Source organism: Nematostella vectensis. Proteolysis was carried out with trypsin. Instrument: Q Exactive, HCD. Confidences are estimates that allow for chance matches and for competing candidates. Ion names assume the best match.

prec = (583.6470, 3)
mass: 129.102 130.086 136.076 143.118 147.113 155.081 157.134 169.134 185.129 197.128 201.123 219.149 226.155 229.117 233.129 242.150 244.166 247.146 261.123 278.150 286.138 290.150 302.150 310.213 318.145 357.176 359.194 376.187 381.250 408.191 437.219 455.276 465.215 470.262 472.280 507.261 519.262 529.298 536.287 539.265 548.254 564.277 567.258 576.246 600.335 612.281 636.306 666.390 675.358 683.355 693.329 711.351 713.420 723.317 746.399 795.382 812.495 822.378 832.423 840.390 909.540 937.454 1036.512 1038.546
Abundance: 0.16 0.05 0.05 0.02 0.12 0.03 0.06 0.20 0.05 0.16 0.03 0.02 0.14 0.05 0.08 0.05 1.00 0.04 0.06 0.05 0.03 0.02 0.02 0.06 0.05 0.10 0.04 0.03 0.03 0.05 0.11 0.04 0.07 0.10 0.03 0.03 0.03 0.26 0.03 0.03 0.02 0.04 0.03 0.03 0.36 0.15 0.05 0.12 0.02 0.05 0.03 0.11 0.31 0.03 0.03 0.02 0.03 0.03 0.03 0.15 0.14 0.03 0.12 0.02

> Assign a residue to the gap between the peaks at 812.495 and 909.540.
Gap: 97.045 | Match: proline (P) | Residue mass: 97.053

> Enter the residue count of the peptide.
16 residues long.

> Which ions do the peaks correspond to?
y_1-H2O at 129.102 | y_1-NH3 at 130.086 | Imm-Y at 136.076 | y_1 at 147.113 | internal GP at 155.081 | internal IA-CO at 157.134 | internal PV-CO at 169.134 | internal IA at 185.129 | internal PV at 197.128 | internal VE-CO at 201.123 | internal FV-CO at 219.149 | y_2-H2O at 226.155 | internal VE at 229.117 | internal PY-CO at 233.129 | internal IAG at 242.150 | y_2 at 244.166 | internal FV at 247.146 | internal PY at 261.123 | internal GLD at 286.138 | b_3 at 302.150 | internal PVI at 310.213 | internal GPY at 318.145 | internal AGLD at 357.176 | y_3 at 359.194 | internal FVE at 376.187 | internal PVIA at 381.250 | internal PYF at 408.191 | a_4 at 437.219 | y_9^2+ at 455.276 | b_4 at 465.215 | y_4 at 472.280 | internal PYFV at 507.261 | y_5 at 529.298 | y_6 at 600.335 | b_5 at 612.281 | internal PYFVE at 636.306 | a_6 at 683.355 | b_6 at 711.351 | y_7 at 713.420 | y_8 at 812.495 | b_7-H2O at 822.378 | b_7 at 840.390 | y_9 at 909.540 | b_8 at 937.454 | b_9 at 1036.512

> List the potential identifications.
FGPYFVEPVIAGLDPK (prob. 0.99)

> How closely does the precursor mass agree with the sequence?
Calc. m/z 583.6468, error +0.4 ppm.